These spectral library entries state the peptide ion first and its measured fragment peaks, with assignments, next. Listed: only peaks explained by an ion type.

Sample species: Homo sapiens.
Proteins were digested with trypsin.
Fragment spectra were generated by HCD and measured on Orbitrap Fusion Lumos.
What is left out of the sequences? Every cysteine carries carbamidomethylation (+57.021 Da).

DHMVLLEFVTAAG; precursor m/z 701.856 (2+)
#1 productMz: 102.055; i: 8; assignment: immonium E
#2 productMz: 110.072; i: 2; assignment: immonium H
#3 productMz: 115.087; i: 6; assignment: internal AA-CO
#4 productMz: 120.081; i: 100; assignment: immonium F
#5 productMz: 143.082; i: 17; assignment: internal AA
#6 productMz: 145.097; i: 8; assignment: internal TA-CO
#7 productMz: 147.076; i: 19; assignment: y2
#8 productMz: 173.092; i: 20; assignment: internal TA
#9 productMz: 183.113; i: 23; assignment: internal VT-H2O
#10 productMz: 201.123; i: 4; assignment: internal VT
#11 productMz: 218.114; i: 5; assignment: y3
#12 productMz: 219.149; i: 5; assignment: internal FV-CO
#13 productMz: 225.099; i: 2; assignment: a2
#14 productMz: 243.134; i: 2; assignment: internal LE
#15 productMz: 244.129; i: 6; assignment: internal TAA
#16 productMz: 247.145; i: 1; assignment: internal FV
#17 productMz: 253.093; i: 19; assignment: b2
#18 productMz: 319.160; i: 4; assignment: y4
#19 productMz: 384.134; i: 15; assignment: b3
#20 productMz: 419.713; i: 2; assignment: b7++
#21 productMz: 483.202; i: 21; assignment: b4
#22 productMz: 596.286; i: 23; assignment: b5
#23 productMz: 709.369; i: 22; assignment: b6
#24 productMz: 838.412; i: 58; assignment: b7
#25 productMz: 957.491; i: 2; assignment: a8
#26 productMz: 985.481; i: 32; assignment: b8
#27 productMz: 1084.545; i: 4; assignment: b9
#28 productMz: 1167.577; i: 2; assignment: b10-H2O
ID confidence: 99%

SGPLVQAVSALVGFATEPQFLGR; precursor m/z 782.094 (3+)
#1 productMz: 101.071; i: 2; assignment: immonium Q
#2 productMz: 102.055; i: 4; assignment: immonium E
#3 productMz: 120.081; i: 100; assignment: immonium F
#4 productMz: 155.081; i: 7; assignment: internal GP
#5 productMz: 173.092; i: 2; assignment: internal AT
#6 productMz: 175.120; i: 7; assignment: y1
#7 productMz: 177.102; i: 13; assignment: internal GF-CO
#8 productMz: 183.149; i: 5; assignment: internal PL-CO
#9 productMz: 205.097; i: 12; assignment: internal GF
#10 productMz: 211.144; i: 5; assignment: internal PL
#11 productMz: 226.118; i: 11; assignment: internal PQ
#12 productMz: 232.140; i: 20; assignment: y2
#13 productMz: 242.112; i: 12; assignment: b3
#14 productMz: 272.160; i: 5; assignment: internal SAL
#15 productMz: 276.134; i: 4; assignment: internal QF
#16 productMz: 299.172; i: 4; assignment: internal VQA
#17 productMz: 310.210; i: 2; assignment: internal PLV
#18 productMz: 327.202; i: 11; assignment: a4
#19 productMz: 337.186; i: 5; assignment: b4-H2O
#20 productMz: 345.224; i: 7; assignment: y3
#21 productMz: 355.197; i: 12; assignment: b4
#22 productMz: 359.205; i: 5; assignment: y6++
#23 productMz: 373.186; i: 7; assignment: internal PQF
#24 productMz: 426.271; i: 6; assignment: a5
#25 productMz: 436.254; i: 5; assignment: b5-H2O
#26 productMz: 438.270; i: 2; assignment: internal PLVQ
#27 productMz: 454.265; i: 15; assignment: b5
#28 productMz: 492.293; i: 8; assignment: y4
#29 productMz: 582.324; i: 6; assignment: b6
#30 productMz: 620.352; i: 2; assignment: y5
#31 productMz: 635.355; i: 2; assignment: b7-H2O
#32 productMz: 653.359; i: 6; assignment: b7
#33 productMz: 700.368; i: 4; assignment: y6-NH3
#34 productMz: 717.403; i: 85; assignment: y6
#35 productMz: 734.414; i: 2; assignment: b8-H2O
#36 productMz: 752.427; i: 8; assignment: b8
#37 productMz: 828.442; i: 2; assignment: y7-H2O
#38 productMz: 839.461; i: 5; assignment: b9
#39 productMz: 846.445; i: 12; assignment: y7
#40 productMz: 892.487; i: 8; assignment: b10-H2O
#41 productMz: 910.498; i: 8; assignment: b10
#42 productMz: 947.493; i: 36; assignment: y8
#43 productMz: 1000.523; i: 2; assignment: y9-H2O
#44 productMz: 1018.528; i: 19; assignment: y9
#45 productMz: 1023.579; i: 10; assignment: b11
#46 productMz: 1122.653; i: 2; assignment: b12
#47 productMz: 1165.600; i: 5; assignment: y10
#48 productMz: 1179.659; i: 5; assignment: b13
#49 productMz: 1204.602; i: 4; assignment: y11-H2O
#50 productMz: 1222.613; i: 15; assignment: y11
#51 productMz: 1321.684; i: 2; assignment: y12
ID confidence: 99%

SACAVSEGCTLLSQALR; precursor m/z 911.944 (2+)
#1 productMz: 101.071; i: 2; assignment: immonium Q
#2 productMz: 131.082; i: 7; assignment: a2
#3 productMz: 133.043; i: 86; assignment: immonium C(cam)
#4 productMz: 141.066; i: 5; assignment: b2-H2O
#5 productMz: 143.118; i: 3; assignment: internal AV-CO
#6 productMz: 159.076; i: 23; assignment: b2
#7 productMz: 171.112; i: 2; assignment: internal AV
#8 productMz: 175.119; i: 28; assignment: y1
#9 productMz: 187.108; i: 6; assignment: internal VS
#10 productMz: 204.080; i: 14; assignment: internal AC-CO
#11 productMz: 232.075; i: 41; assignment: internal AC
#12 productMz: 240.134; i: 5; assignment: internal AVS-H2O
#13 productMz: 258.144; i: 5; assignment: internal AVS
#14 productMz: 288.203; i: 14; assignment: y2
#15 productMz: 291.113; i: 5; assignment: a3
#16 productMz: 301.096; i: 6; assignment: b3-H2O
#17 productMz: 303.111; i: 7; assignment: internal ACA
#18 productMz: 319.107; i: 53; assignment: b3
#19 productMz: 331.142; i: 28; assignment: internal CAV
#20 productMz: 359.239; i: 17; assignment: y3
#21 productMz: 362.148; i: 7; assignment: a4
#22 productMz: 372.133; i: 25; assignment: b4-H2O
#23 productMz: 390.144; i: 66; assignment: b4
#24 productMz: 418.176; i: 3; assignment: internal CAVS
#25 productMz: 461.217; i: 14; assignment: a5
#26 productMz: 471.201; i: 12; assignment: b5-H2O
#27 productMz: 487.299; i: 12; assignment: y4
#28 productMz: 489.212; i: 15; assignment: b5
#29 productMz: 558.234; i: 2; assignment: b6-H2O
#30 productMz: 574.331; i: 47; assignment: y5
#31 productMz: 576.244; i: 6; assignment: b6
#32 productMz: 687.414; i: 26; assignment: y6
#33 productMz: 800.499; i: 11; assignment: y7
#34 productMz: 1061.572; i: 16; assignment: y9
#35 productMz: 1118.599; i: 61; assignment: y10
#36 productMz: 1247.640; i: 27; assignment: y11
#37 productMz: 1334.673; i: 100; assignment: y12
#38 productMz: 1433.745; i: 24; assignment: y13
#39 productMz: 1504.768; i: 13; assignment: y14
ID confidence: 99%

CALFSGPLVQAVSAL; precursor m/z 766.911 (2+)
#1 productMz: 101.072; i: 39; assignment: immonium Q
#2 productMz: 120.081; i: 12; assignment: immonium F
#3 productMz: 131.082; i: 50; assignment: internal SA-CO
#4 productMz: 132.103; i: 42; assignment: y1
#5 productMz: 133.043; i: 16; assignment: a1
#6 productMz: 141.066; i: 13; assignment: internal SA-H2O
#7 productMz: 143.119; i: 12; assignment: internal AV-CO
#8 productMz: 159.077; i: 90; assignment: internal SA
#9 productMz: 169.098; i: 11; assignment: internal VS-H2O
#10 productMz: 171.113; i: 10; assignment: internal AV
#11 productMz: 172.108; i: 13; assignment: internal QA-CO
#12 productMz: 187.108; i: 7; assignment: internal VS
#13 productMz: 200.104; i: 27; assignment: internal QA
#14 productMz: 203.140; i: 46; assignment: y2
#15 productMz: 204.081; i: 36; assignment: a2
#16 productMz: 211.145; i: 10; assignment: internal PL
#17 productMz: 228.135; i: 24; assignment: internal VQ
#18 productMz: 232.076; i: 83; assignment: b2
#19 productMz: 240.135; i: 26; assignment: internal AVS-H2O
#20 productMz: 258.145; i: 7; assignment: internal AVS
#21 productMz: 290.172; i: 24; assignment: y3
#22 productMz: 299.172; i: 31; assignment: internal VQA
#23 productMz: 317.165; i: 8; assignment: a3
#24 productMz: 345.160; i: 100; assignment: b3
#25 productMz: 355.199; i: 6; assignment: internal SGPL
#26 productMz: 386.204; i: 6; assignment: internal QAVS
#27 productMz: 438.271; i: 8; assignment: internal PLVQ
#28 productMz: 464.234; i: 9; assignment: a4
#29 productMz: 492.227; i: 20; assignment: b4
#30 productMz: 509.308; i: 6; assignment: internal PLVQA
#31 productMz: 636.279; i: 17; assignment: b6
#32 productMz: 687.413; i: 6; assignment: y7
#33 productMz: 733.335; i: 7; assignment: b7
#34 productMz: 828.414; i: 11; assignment: b8-H2O
#35 productMz: 846.420; i: 45; assignment: b8
#36 productMz: 927.477; i: 6; assignment: b9-H2O
#37 productMz: 945.491; i: 27; assignment: b9
#38 productMz: 1073.547; i: 8; assignment: b10
#39 productMz: 1144.581; i: 10; assignment: b11
ID confidence: 99%